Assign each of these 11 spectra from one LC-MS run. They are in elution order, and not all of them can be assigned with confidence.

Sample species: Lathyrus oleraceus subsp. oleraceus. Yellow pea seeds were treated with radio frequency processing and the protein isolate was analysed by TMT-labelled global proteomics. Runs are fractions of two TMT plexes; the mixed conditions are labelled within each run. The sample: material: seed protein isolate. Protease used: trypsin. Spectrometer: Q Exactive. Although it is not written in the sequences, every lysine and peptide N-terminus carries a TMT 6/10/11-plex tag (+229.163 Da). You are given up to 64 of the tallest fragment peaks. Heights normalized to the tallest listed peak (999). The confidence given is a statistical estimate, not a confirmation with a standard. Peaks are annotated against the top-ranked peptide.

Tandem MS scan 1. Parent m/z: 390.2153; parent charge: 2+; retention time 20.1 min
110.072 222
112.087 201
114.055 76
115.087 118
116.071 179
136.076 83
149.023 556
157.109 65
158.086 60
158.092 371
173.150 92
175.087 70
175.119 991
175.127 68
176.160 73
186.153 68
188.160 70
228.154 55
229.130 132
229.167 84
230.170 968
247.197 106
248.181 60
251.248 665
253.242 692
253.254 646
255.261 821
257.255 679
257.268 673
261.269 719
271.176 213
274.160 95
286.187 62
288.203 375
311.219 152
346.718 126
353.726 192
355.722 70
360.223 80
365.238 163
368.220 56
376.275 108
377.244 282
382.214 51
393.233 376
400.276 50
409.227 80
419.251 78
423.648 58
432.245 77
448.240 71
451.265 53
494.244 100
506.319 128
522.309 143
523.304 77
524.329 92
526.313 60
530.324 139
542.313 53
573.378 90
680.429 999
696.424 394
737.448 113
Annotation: no ion series assigned
Call: unknown

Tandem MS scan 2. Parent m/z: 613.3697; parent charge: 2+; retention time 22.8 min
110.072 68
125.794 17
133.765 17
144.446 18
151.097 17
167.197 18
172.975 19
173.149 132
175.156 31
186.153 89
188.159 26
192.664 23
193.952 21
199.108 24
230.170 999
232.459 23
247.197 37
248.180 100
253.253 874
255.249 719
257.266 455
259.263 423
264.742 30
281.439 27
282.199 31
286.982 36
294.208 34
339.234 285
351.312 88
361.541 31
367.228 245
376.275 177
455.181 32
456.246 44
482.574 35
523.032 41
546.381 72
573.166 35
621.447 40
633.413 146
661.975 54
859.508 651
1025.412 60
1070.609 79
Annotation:
whole tag 230.170
y(6) 859.508
a(1) 339.234
b(1) 367.228
y(1) 376.275
y(4) 633.413
y(3) 546.381
immonium H 110.072
Call: HPESGLK
Match confidence: outside chance

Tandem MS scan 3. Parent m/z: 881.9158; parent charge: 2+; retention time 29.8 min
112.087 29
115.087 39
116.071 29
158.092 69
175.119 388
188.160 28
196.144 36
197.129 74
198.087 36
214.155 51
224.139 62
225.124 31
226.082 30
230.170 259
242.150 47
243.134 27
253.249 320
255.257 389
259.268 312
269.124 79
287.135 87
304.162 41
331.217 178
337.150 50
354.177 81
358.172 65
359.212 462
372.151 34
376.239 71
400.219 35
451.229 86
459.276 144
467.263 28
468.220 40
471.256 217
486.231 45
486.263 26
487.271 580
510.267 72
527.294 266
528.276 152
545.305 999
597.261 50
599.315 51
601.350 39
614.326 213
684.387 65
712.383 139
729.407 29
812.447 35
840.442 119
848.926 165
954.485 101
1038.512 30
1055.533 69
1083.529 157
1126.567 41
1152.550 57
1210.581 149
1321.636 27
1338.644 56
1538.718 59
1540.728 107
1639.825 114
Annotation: no ion series assigned
Call: unidentified

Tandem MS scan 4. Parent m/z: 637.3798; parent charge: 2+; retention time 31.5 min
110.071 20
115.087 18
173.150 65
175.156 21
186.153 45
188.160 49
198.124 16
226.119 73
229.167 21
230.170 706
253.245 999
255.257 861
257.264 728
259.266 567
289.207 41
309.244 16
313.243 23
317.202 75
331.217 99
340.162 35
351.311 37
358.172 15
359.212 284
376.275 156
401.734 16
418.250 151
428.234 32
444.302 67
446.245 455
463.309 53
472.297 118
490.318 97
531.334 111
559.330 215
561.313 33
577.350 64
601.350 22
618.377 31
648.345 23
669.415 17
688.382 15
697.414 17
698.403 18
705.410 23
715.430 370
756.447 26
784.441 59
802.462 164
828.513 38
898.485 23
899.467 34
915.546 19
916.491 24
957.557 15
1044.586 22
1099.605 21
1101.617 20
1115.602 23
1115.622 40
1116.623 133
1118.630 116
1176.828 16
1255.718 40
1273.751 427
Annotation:
whole tag 230.170
b(2) 446.245
precursor 1273.751
y(4) 715.430
b(3) 559.330
y(1) 376.275
a(2) 418.250
a(3) 531.334
y(2) 490.318
b(1) 317.202
b(5) 784.441
a(1) 289.207
y(5) 828.513
int PQN 340.162
b(2)-H2O 428.234
y(3) 618.377
a(5) 756.447
b(6) 898.485
y(3)-NH3 601.350
y(4)-NH3 698.403
y(4)-H2O 697.414
y(6) 957.557
Call: SELPQNK
Match confidence: probable
Matched intensity: 38% | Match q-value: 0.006

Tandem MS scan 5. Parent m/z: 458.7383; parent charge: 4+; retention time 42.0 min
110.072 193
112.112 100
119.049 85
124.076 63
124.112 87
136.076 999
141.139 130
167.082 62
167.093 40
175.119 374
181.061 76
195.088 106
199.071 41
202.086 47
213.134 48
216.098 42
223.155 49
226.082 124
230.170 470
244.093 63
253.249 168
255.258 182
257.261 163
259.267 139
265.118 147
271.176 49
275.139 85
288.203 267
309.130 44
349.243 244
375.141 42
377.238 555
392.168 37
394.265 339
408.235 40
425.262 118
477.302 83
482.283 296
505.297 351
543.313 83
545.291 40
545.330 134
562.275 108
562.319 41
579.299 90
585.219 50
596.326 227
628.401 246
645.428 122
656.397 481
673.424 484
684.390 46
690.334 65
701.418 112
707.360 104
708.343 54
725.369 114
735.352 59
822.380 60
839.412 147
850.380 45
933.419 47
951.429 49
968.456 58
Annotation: no ion series assigned
Call: no confident match

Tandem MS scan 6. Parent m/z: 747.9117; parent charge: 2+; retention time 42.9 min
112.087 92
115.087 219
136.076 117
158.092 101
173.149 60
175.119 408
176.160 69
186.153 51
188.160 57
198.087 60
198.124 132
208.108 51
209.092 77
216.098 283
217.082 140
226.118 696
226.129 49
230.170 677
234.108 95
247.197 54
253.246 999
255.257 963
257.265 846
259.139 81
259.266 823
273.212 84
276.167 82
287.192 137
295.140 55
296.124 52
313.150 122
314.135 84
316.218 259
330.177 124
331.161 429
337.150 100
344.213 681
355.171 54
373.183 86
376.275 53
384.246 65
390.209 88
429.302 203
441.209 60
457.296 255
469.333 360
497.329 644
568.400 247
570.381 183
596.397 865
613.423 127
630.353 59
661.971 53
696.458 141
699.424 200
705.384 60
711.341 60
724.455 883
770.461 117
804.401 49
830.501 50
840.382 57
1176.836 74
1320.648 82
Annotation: no ion series assigned
Call: none found

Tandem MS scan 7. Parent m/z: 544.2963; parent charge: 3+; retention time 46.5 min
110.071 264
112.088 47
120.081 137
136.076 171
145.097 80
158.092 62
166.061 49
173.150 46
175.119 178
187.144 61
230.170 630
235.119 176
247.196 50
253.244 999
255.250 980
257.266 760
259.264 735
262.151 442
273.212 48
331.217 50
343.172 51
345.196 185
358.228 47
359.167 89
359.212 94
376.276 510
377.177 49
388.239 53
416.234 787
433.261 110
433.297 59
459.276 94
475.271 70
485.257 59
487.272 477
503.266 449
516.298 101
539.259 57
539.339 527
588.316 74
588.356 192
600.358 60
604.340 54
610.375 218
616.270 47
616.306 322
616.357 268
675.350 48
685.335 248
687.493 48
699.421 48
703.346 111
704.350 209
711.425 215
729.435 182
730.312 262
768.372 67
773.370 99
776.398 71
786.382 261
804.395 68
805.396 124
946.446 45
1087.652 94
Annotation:
whole tag 230.170
b(2) 487.272
b(3) 616.306
b(5)-H2O 786.382
y(1) 175.119
b(1) 359.212
a(2) 459.276
a(3) 588.316
a(5) 776.398
b(5) 804.395
y(1)-NH3 158.092
y(5) 600.358
y(2) 331.217
immonium R-NH3 112.088
Call: EQETSNLPATRR
Match confidence: favoured
Other possibilities: EQESTNLPATRR - outside chance

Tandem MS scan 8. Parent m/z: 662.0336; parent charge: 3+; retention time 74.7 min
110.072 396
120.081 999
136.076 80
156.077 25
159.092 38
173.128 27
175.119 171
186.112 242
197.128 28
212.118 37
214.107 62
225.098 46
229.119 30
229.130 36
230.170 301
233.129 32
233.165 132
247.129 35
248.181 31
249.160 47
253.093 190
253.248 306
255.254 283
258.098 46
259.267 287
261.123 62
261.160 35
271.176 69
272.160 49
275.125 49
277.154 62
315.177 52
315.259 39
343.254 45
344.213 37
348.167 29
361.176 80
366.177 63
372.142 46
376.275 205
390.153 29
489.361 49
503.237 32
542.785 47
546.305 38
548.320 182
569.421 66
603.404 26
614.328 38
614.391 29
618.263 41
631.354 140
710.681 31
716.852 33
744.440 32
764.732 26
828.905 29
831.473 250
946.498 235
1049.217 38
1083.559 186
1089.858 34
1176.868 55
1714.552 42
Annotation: no ion series assigned
Call: no reliable match

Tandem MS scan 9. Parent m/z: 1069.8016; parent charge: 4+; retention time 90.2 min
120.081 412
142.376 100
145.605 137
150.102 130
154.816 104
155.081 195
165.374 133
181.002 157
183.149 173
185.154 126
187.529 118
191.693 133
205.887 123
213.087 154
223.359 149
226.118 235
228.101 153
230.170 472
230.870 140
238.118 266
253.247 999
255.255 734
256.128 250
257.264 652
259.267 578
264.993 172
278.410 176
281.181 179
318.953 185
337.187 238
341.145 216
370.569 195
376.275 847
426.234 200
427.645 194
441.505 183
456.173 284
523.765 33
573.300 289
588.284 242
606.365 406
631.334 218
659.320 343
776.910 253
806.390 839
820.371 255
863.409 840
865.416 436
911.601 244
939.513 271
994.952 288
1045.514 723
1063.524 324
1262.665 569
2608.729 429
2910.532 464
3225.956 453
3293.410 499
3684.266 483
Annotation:
y(1) 376.275
b(7) 863.409
b(6) 806.390
b(9)-H2O 1045.514
whole tag 230.170
immonium F 120.081
y(3) 606.365
b(5) 659.320
b(9) 1063.524
int PDGAD 456.173
int PGT-H2O 238.118
int PGT 256.128
b(4) 588.284
int PDGA 341.145
int PGTVA 426.234
Call: AGDDAFGVTVVPGTVAYVTTGGPIPDGADAVVQVEDTEK
Match confidence: uncertain

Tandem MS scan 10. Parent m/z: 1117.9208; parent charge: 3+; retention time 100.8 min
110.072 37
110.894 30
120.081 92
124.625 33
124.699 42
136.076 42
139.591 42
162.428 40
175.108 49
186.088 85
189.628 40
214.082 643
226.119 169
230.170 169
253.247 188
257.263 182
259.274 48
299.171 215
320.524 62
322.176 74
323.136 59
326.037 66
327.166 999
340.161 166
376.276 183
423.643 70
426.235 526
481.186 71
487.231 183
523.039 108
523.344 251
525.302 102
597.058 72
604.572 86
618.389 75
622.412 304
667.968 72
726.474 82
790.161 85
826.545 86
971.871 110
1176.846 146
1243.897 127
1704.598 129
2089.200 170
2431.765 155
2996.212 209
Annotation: no ion series assigned
Call: not identified

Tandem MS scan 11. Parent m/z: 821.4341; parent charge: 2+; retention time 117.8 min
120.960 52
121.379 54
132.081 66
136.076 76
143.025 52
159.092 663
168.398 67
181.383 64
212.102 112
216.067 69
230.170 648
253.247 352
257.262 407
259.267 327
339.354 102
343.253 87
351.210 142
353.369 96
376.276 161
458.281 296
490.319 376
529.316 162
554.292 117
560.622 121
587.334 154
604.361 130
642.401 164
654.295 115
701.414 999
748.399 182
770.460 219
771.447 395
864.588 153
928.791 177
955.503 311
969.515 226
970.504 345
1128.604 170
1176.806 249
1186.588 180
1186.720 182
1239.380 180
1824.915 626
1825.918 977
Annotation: no ion series assigned
Call: no reliable match